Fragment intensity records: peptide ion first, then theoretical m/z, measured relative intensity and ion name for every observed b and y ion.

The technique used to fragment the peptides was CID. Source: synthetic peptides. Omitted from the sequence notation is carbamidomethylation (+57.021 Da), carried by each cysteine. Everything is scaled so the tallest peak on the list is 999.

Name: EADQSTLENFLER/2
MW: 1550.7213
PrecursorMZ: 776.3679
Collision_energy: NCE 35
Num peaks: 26
304.162 162 y2
316.114 13 b3
417.246 236 y3
444.173 56 b4
511.269 3 y8 2+
531.205 64 b5
554.785 3 y9 2+
564.314 260 y4
618.815 63 y10 2+
632.252 67 b6
676.328 147 y11 2+
678.357 699 y5
711.847 25 y12 2+
745.336 183 b7
807.400 999 y6
874.379 134 b8
920.484 601 y7
988.422 53 b9
1021.531 544 y8
1108.563 523 y9
1135.490 90 b10
1236.622 53 y10
1248.574 98 b11
1351.649 31 y11
1377.617 86 b12
1422.686 1 y12

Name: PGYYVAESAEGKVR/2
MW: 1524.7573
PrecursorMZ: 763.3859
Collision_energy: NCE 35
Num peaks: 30
274.187 23 y2
318.145 178 b3
402.282 23 y3
438.233 10 y8 2+
459.304 197 y4
473.751 14 y9 2+
481.208 236 b4
523.285 11 y10 2+
580.277 224 b5
588.346 135 y5
604.817 56 y11 2+
651.314 131 b6
659.383 145 y6
676.330 15 b13 2+
686.349 156 y12 2+
714.859 159 y13 2+
746.416 528 y7
780.356 88 b7
867.388 43 b8
875.458 435 y8
938.425 20 b9
946.495 999 y9
1045.564 426 y10
1067.468 82 b10
1124.490 11 b11
1208.627 159 y11
1252.584 47 b12
1351.653 69 b13
1371.690 20 y12
1428.712 10 y13

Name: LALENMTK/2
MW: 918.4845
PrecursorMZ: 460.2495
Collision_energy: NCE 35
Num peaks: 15
147.113 84 y1
185.128 355 b2
247.126 101 y4 2+
248.160 48 y2
298.213 56 b3
368.189 194 y6 2+
379.201 21 y3
427.255 106 b4
493.244 123 y4
541.298 15 b5
622.286 229 y5
672.339 35 b6
735.371 999 y6
773.386 173 b7
806.408 140 y7

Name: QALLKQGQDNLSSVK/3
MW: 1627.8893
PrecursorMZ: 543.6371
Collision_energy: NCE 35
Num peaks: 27
167.110 3 y3 2+
200.103 24 b2
246.181 11 y2
267.168 4 y5 2+
313.187 19 b3
324.190 21 y6 2+
333.213 39 y3
370.227 55 b7 2+
420.245 108 y4
426.271 38 b4
434.256 6 b8 2+
445.733 26 y8 2+
474.243 49 y9 2+
533.329 79 y5
554.366 13 b5
602.320 999 y11 2+
647.372 58 y6
648.849 20 b12 2+
658.862 215 y12 2+
682.425 1 b6
715.404 405 y13 2+
750.923 39 y14 2+
762.399 102 y7
867.505 4 b8
890.458 9 y8
947.479 15 y9
1075.538 3 y10

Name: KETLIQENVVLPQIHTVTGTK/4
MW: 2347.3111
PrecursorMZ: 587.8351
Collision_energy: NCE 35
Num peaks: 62
180.100 1 b3 2+
248.160 1 y2
248.473 1 y7 3+
253.153 1 y5 2+
258.145 18 b2
286.168 1 y8 3+
293.184 3 b5 2+
305.182 1 y3
357.213 15 b6 2+
359.193 8 b3
361.205 12 y10 3+
372.206 18 y7 2+
406.230 3 y4
421.735 29 b7 2+
428.748 4 y8 2+
431.922 21 y12 3+
464.945 21 y13 3+
472.277 48 b4
478.756 46 b8 2+
492.777 4 y9 2+
502.959 19 y14 3+
505.298 6 y5
528.290 408 b9 2+
541.304 163 y10 2+
545.974 28 y15 3+
577.824 28 b10 2+
581.665 9 b15 3+
585.361 1 b5
597.846 144 y11 2+
606.346 7 y6
626.355 34 y17 3+
634.366 31 b11 2+
647.380 999 y12 2+
648.370 201 b17 3+
664.049 5 y18 3+
682.893 4 b12 2+
696.914 95 y13 2+
701.060 1 b19 3+
713.419 27 b6
734.742 5 b20 3+
740.746 4 y20 3+
743.405 10 y7
746.922 7 b13 2+
753.936 94 y14 2+
803.464 3 b14 2+
818.457 44 y15 2+
842.462 13 b7
856.489 3 y8
939.028 1 y17 2+
956.505 24 b8
984.547 2 y9
995.570 1 y18 2+
1022.576 1 b18 2+
1046.094 1 y19 2+
1051.086 1 b19 2+
1055.573 10 b9
1081.600 5 y10
1110.615 1 y20 2+
1154.642 2 b10
1194.684 1 y11
1267.726 1 b11
1293.753 1 y12

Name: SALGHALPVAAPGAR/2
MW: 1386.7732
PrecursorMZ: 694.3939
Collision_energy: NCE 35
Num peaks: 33
246.156 1 y2
272.160 4 b3
321.190 1 y7 2+
329.182 2 b4
374.211 5 b8 2+
400.230 67 y4
426.259 12 y9 2+
459.264 7 b10 2+
466.241 70 b5
471.267 51 y5
530.307 86 y11 2+
537.278 248 b6
542.305 43 y6
543.309 27 b12 2+
558.817 63 y12 2+
571.819 10 b13 2+
607.338 15 b14 2+
615.359 114 y13 2+
641.373 46 y7
650.362 488 b7
738.426 999 y8
747.415 8 b8
846.483 47 b9
851.510 327 y9
917.520 33 b10
922.547 317 y10
988.557 71 b11
1059.606 14 y11
1085.610 5 b12
1116.627 28 y12
1142.632 4 b13
1213.669 12 b14
1229.711 17 y13

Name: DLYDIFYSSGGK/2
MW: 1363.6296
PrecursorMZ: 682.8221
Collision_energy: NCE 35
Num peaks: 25
204.134 10 y2
229.118 108 b2
261.156 75 y3
348.188 257 y4
373.179 5 y7 2+
392.182 119 b3
429.721 6 y8 2+
435.220 312 y5
487.235 8 y9 2+
507.209 256 b4
568.767 274 y10 2+
598.283 492 y6
620.293 553 b5
625.309 62 y11 2+
745.352 999 y7
767.361 319 b6
858.436 294 y8
930.424 210 b7
973.463 515 y9
1017.456 235 b8
1104.488 93 b9
1136.526 418 y10
1161.510 23 b10
1218.531 27 b11
1249.610 2 y11

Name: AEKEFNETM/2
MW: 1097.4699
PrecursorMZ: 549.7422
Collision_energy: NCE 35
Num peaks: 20
201.087 156 b2
251.106 478 y2
303.150 24 b5 2+
329.182 98 b3
360.172 37 b6 2+
380.149 139 y3
424.693 189 b7 2+
449.702 61 y7 2+
458.225 346 b4
475.217 999 b8 2+
494.192 438 y4
514.224 183 y8 2+
605.293 447 b5
641.260 185 y5
719.336 187 b6
770.303 202 y6
848.378 464 b7
898.398 432 y7
949.426 500 b8
1027.440 6 y8

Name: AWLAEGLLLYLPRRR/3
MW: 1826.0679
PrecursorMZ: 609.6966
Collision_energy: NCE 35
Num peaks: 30
175.119 2 y1
244.164 1 y3 2+
258.124 139 b2
292.691 7 y4 2+
331.220 1 y2
349.233 28 y5 2+
371.208 65 b3
430.764 42 y6 2+
442.245 28 b4
487.306 41 y7 2+
487.321 41 y3
543.848 47 y8 2+
571.287 36 b5
584.374 7 y4
600.390 20 y9 2+
628.309 4 b6
628.901 270 y10 2+
693.422 309 y11 2+
697.458 4 y5
728.941 682 y12 2+
741.393 11 b7
785.483 999 y13 2+
826.985 6 b14 2+
854.477 10 b8
860.521 1 y6
878.523 8 y14 2+
967.561 7 b9
973.605 1 y7
1130.625 6 b10
1243.708 1 b11

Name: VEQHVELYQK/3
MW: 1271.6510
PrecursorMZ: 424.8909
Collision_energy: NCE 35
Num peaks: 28
138.089 4 y2 2+
147.113 23 y1
219.621 2 y3 2+
229.118 257 b2
247.622 25 b4 2+
275.171 14 y2
276.163 13 y4 2+
297.156 21 b5 2+
340.684 2 y5 2+
357.177 5 b3
361.677 67 b6 2+
390.219 85 y6 2+
418.219 4 b7 2+
438.235 68 y3
458.748 72 y7 2+
494.236 102 b4
499.751 11 b8 2+
522.777 418 y8 2+
551.319 127 y4
563.780 12 b9 2+
587.299 999 y9 2+
593.304 14 b5
680.361 131 y5
722.347 18 b6
779.430 53 y6
835.431 17 b7
916.489 16 y7
998.494 11 b8

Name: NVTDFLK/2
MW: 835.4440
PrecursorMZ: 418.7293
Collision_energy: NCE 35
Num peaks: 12
147.113 16 y1
214.119 298 b2
260.197 12 y2
312.174 10 y5 2+
315.166 12 b3
407.265 41 y3
430.193 3 b4
522.292 20 y4
577.262 4 b5
623.340 999 y5
690.346 11 b6
722.408 11 y6

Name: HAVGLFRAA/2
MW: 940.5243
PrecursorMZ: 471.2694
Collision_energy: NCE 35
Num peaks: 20
161.092 2 y2
183.100 3 b4 2+
209.103 596 b2
289.176 1 y5 2+
308.172 139 b3
313.176 4 b6 2+
317.193 16 y3
365.193 23 b4
367.221 4 y7 2+
391.227 123 b7 2+
426.746 110 b8 2+
464.262 74 y4
478.277 27 b5
577.346 44 y5
625.346 20 b6
634.367 616 y6
733.436 999 y7
781.447 4 b7
804.473 277 y8
852.484 3 b8